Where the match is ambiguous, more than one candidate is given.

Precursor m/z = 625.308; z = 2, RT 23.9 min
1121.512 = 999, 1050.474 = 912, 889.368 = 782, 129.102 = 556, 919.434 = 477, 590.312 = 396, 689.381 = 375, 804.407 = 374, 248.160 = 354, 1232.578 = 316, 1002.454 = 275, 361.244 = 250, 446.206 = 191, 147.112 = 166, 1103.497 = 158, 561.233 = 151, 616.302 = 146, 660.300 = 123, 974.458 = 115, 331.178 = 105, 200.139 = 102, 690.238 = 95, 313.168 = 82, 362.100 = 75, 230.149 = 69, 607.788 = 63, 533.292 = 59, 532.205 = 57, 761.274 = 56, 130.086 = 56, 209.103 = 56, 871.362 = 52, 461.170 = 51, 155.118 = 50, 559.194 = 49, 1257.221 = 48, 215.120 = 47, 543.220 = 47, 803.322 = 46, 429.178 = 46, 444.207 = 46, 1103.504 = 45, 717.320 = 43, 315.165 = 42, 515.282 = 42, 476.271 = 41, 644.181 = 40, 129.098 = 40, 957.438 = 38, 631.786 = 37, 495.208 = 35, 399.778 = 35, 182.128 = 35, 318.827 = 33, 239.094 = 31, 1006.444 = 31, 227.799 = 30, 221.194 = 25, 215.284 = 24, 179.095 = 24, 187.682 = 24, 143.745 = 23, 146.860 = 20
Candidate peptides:
#1 KAMDDVGGDITK: confident, 99%
Modified residues: none | Calculated monoisotopic mass: 1248.6020 Da | Bonds covered: 11 of 11 | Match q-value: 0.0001 | Organism: Staphylococcus aureus | Residues the ladder does not order: none
Labelled peaks: y1-H2O = 129.10, y1-NH3 = 130.09, y1 = 147.11, b2-H2O = 182.13, b2 = 200.14, y2-H2O = 230.15, y2 = 248.16, b3-H2O = 313.17, b3 = 331.18, y3 = 361.24, internal MDD = 362.10, b4-NH3 = 429.18, b4 = 446.21, internal MDDV = 461.17, y4 = 476.27, y5-H2O = 515.28, y5 = 533.29, b5-H2O = 543.22, b5 = 561.23, y6 = 590.31, precursor-H2O++ = 616.30, b6 = 660.30, y7 = 689.38, b7 = 717.32, y8 = 804.41, b9-H2O = 871.36, b9 = 889.37, y9 = 919.43, a10 = 974.46, b10 = 1002.45, y10 = 1050.47, b11 = 1103.50, y11 = 1121.51

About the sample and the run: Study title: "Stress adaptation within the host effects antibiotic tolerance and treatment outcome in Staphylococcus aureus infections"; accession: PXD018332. Taxon: Staphylococcus aureus. Conditions of this sample: extract: insoluble protein fraction, trypsin digest. Peptides were generated by digestion with trypsin. The peptides were measured on Q Exactive.